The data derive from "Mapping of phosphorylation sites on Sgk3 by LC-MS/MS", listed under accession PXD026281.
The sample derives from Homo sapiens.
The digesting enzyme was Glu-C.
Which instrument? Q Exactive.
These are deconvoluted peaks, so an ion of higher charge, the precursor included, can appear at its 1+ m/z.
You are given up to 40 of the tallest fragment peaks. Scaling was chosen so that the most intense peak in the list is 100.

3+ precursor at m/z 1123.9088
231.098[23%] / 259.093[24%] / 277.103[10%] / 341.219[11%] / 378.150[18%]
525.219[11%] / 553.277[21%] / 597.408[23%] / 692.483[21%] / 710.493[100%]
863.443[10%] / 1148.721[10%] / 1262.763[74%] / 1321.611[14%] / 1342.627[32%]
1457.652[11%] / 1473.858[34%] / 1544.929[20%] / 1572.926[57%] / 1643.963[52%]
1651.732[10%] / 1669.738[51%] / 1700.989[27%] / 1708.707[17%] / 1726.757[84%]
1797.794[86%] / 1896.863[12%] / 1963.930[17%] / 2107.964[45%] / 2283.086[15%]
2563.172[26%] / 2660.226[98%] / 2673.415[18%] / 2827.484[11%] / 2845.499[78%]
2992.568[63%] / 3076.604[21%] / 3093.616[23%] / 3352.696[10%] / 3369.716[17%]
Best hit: LVQKKIPPPFNPNVAGPDDIRNFDTAFTEE, high, 99%
Chemical formula: C153H233N39O47
Theoretical neutral mass: 3368.7041 Da
Matched intensity: 95%
Cleavages seen: 16 of 29
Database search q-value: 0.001
Protein match: Serine/threonine-protein kinase Sgk3 (SGK3, Q96BR1)
Position in protein: 427-456
Species: Homo sapiens
Observed mass: 3368.705 Da
Ions assigned:
231.098 internal-TE
259.093 y(2)-H2O
277.103 y(2)
341.219 b(3)
378.150 y(3)
525.219 y(4)
553.277 internal-PPPFN
597.408 b(5)
692.483 b(6)-H2O
710.493 b(6)
1148.721 b(10)
1262.763 b(11)
1321.611 y(24)-H2O^2+
1342.627 y(11)
1457.652 y(12)
1473.858 b(13)
1544.929 a(14)
1572.926 b(14)
1643.963 b(15)
1651.732 y(14)-H2O
1669.738 y(14)
1700.989 b(16)
1726.757 y(15)
1797.794 y(16)
1896.863 y(17)
2107.964 y(19)
2563.172 y(23)
2660.226 y(24)
2673.415 b(24)
2827.484 b(26)-H2O
2845.499 b(26)
2992.568 b(27)
3076.604 b(28)-NH3
3093.616 b(28)
3369.716 p